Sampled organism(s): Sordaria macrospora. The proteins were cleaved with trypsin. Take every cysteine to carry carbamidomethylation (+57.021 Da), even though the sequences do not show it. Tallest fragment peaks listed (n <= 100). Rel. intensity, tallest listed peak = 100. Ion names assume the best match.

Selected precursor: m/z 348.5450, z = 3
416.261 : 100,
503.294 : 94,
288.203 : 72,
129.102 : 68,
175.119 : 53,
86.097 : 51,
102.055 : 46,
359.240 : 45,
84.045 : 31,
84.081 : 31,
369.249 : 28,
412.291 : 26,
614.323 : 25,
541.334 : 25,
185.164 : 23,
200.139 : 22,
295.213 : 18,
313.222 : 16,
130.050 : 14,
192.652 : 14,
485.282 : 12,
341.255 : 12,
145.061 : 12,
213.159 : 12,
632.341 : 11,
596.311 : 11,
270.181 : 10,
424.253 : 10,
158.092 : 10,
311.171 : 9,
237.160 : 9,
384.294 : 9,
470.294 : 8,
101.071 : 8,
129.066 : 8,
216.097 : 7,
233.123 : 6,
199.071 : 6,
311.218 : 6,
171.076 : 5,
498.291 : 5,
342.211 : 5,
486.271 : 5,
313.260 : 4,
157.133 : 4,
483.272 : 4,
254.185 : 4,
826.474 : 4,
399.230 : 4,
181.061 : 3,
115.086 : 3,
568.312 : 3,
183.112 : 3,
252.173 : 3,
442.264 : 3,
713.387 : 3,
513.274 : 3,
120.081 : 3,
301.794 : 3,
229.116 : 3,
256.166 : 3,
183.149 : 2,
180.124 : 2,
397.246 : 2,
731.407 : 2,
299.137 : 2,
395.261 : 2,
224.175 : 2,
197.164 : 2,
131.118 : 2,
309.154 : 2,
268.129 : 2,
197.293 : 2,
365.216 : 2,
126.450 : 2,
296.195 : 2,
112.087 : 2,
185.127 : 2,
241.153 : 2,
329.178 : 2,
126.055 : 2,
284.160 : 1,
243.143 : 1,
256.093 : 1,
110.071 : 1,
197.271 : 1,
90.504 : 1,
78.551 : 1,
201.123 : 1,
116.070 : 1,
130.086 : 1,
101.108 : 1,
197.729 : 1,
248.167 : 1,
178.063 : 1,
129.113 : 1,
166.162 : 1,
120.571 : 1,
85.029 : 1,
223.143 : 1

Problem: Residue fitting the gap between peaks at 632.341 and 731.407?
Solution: Gap 99.066: valine (V), residue mass 99.068.

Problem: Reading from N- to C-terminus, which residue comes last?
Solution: It is arginine (R).

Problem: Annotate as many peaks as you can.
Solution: 175.119 = y1, 288.203 = y2, 359.240 = y3, 180.124 = y3++, 416.261 = y4, 503.294 = y5, 632.341 = y6, 731.407 = y7, 200.139 = b2, 313.222 = b3, 412.291 = b4, 541.334 = b5, 158.092 = y1-NH3, 342.211 = y3-NH3, 485.282 = y5-H2O, 486.271 = y5-NH3, 243.143 = y5-H2O++, 614.323 = y6-H2O, 713.387 = y7-H2O, 826.474 = y8-H2O, 183.112 = b2-NH3, 295.213 = b3-H2O, 296.195 = b3-NH3, 395.261 = b4-NH3, 384.294 = a4, 101.071 = internal-GA-CO, 129.066 = internal-GA, 145.061 = internal-SG, 157.133 = internal-AL-CO, 185.127 = internal-AL, 185.164 = internal-LV-CO, 201.123 = internal-VE-CO, 213.159 = internal-LV, 216.097 = internal-SGA, 229.116 = internal-VE, 341.255 = internal-KLV, 470.294 = internal-KLVE, 84.045 = immonium E-H2O, 84.081 = immonium K-NH3, 86.097 = immonium L/I, 101.108 = immonium K, 102.055 = immonium E, 112.087 = immonium R-NH3, 129.113 = immonium R

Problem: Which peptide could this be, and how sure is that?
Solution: AKLVESGALR
Est. probability: 99%

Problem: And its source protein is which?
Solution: Uncharacterized protein (SMACR_03273, A0A8S9A4T7), residues 89 to 98.

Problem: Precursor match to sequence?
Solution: With a calculated m/z of 348.5451, the error comes to -0.3 ppm.

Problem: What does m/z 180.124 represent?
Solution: At m/z 180.124 the ion is y3++, which denotes the last 3 residues (ALR), charge 2+.